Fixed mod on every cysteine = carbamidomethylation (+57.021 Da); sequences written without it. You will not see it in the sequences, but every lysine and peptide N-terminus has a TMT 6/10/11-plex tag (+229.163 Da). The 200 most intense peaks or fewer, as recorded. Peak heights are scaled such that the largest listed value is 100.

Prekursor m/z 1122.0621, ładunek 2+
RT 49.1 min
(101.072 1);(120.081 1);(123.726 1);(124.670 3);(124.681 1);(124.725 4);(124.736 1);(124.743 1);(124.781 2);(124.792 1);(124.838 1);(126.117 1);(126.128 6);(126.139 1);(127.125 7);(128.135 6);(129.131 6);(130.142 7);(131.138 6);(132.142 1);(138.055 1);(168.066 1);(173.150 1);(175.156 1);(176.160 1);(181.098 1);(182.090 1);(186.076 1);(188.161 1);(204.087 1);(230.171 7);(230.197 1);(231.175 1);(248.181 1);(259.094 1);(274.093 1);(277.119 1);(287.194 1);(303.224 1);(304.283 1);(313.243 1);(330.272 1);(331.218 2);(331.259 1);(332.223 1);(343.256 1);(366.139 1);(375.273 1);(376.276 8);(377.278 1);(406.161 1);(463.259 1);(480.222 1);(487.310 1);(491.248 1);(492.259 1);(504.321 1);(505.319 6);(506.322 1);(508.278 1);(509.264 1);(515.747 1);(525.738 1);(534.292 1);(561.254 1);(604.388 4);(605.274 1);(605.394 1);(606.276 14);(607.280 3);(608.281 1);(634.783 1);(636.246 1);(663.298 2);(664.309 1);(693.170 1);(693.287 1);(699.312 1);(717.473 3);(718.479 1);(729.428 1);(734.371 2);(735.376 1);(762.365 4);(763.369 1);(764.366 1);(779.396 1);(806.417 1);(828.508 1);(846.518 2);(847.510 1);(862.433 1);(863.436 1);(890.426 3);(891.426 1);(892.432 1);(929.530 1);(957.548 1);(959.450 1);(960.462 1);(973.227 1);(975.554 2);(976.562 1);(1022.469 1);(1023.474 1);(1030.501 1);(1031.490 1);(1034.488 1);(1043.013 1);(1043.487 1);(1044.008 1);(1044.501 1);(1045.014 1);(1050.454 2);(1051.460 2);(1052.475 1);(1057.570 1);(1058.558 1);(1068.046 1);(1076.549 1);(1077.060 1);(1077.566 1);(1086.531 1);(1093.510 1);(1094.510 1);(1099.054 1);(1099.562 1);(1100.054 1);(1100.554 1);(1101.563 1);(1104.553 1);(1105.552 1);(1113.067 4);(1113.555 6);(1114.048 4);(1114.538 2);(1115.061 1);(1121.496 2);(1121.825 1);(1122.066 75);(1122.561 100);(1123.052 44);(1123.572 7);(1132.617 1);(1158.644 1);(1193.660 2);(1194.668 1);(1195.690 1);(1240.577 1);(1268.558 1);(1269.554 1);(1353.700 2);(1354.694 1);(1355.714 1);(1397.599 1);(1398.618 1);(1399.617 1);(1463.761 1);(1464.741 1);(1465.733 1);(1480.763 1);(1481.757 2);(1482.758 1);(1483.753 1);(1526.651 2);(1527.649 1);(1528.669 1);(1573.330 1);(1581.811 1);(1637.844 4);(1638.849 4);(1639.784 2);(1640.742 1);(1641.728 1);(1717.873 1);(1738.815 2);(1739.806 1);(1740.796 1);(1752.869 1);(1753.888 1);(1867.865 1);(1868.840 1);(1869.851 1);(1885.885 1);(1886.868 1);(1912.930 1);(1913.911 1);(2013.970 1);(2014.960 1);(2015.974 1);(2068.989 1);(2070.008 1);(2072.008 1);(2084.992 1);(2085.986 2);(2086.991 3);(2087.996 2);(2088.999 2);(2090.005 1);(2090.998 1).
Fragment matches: [(376.276, "y1+ +K"), (505.319, "y2+ +E"), (604.388, "y3+ +V"), (717.473, "y4+ +L"), (846.518, "y5+ +E"), (975.554, "y6+ +E"), (1193.660, "y8+ +AF"), (1353.700, "y9+ +C"), (1481.757, "y10+ +Q"), (1637.844, "y12+ +GV"), (1752.869, "y13+ +D"), (331.218, "b1+ +T"), (491.248, "b2+ +C"), (606.276, "b3+ +D"), (663.298, "b4+ +G"), (762.365, "b5+ +V"), (890.426, "b6+ +Q"), (1050.454, "b7+ +C"), (1268.558, "b9+ +AF"), (1397.599, "b10+ +E"), (1526.651, "b11+ +E"), (1738.815, "b13+ +LV"), (1867.865, "b14+ +E"), (487.310, "y2-H2O+"), (828.508, "y5-H2O+"), (957.548, "y6-H2O+"), (1463.761, "y10-H2O+"), (1464.741, "y10-NH3+"), (303.224, "a1+"), (463.259, "a2+"), (734.371, "a5+"), (862.433, "a6+"), (1113.067, "p-H2O++"), (1113.555, "p-NH3++"), (1122.066, "p++"), (259.094, "int(EE)"), (277.119, "int(FE)"), (406.161, "int(FEE)"), (101.072, "Imm-Q"), (120.081, "Imm-F"), (230.171, "cleaved tag"), (126.117, "reporter"), (126.128, "reporter"), (127.125, "reporter"), (128.135, "reporter"), (129.131, "reporter"), (130.142, "reporter"), (131.138, "reporter"), (132.142, "reporter isotope"), (231.175, "cleaved tag isotope"), (332.223, "b1+ isotope"), (377.278, "y1+ isotope"), (506.322, "y2+ isotope"), (605.394, "y3+ isotope"), (607.280, "b3+ isotope"), (608.281, "b3+ 2nd isotope"), (718.479, "y4+ isotope"), (735.376, "a5+ isotope"), (763.369, "b5+ isotope"), (764.366, "b5+ 2nd isotope"), (863.436, "a6+ isotope"), (891.426, "b6+ isotope"), (892.432, "b6+ 2nd isotope"), (976.562, "y6+ isotope"), (1051.460, "b7+ isotope"), (1114.048, "p-NH3++ isotope"), (1122.561, "p++ isotope"), (1194.668, "y8+ isotope"), (1269.554, "b9+ isotope"), (1354.694, "y9+ isotope"), (1465.733, "y10-NH3+ isotope"), (1482.758, "y10+ isotope"), (1483.753, "y10+ 2nd isotope"), (1527.649, "b11+ isotope"), (1638.849, "y12+ isotope"), (1739.806, "b13+ isotope"), (1740.796, "b13+ 2nd isotope")]
Best candidate: TCDGVQCAFEELVEK
Probability: 99%
Close rivals: -
Modified residues: only the fixed ones
Error: +3.6 ppm
Backbone bonds with an ion: 13 of 14
Precursor neutral mass: 2242.110 Da
Residues whose order the peaks leave open: A8-F9

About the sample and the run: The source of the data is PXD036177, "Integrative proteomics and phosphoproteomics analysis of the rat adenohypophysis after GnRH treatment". Origin (species): Rattus norvegicus. Sample details: material: adenohypophysis; multiplexed conditions: negative control and GnRH (gonadorelin) treated. Protein digestion was performed with trypsin. The instrument in this experiment was Q Exactive HF; ions were fragmented by HCD.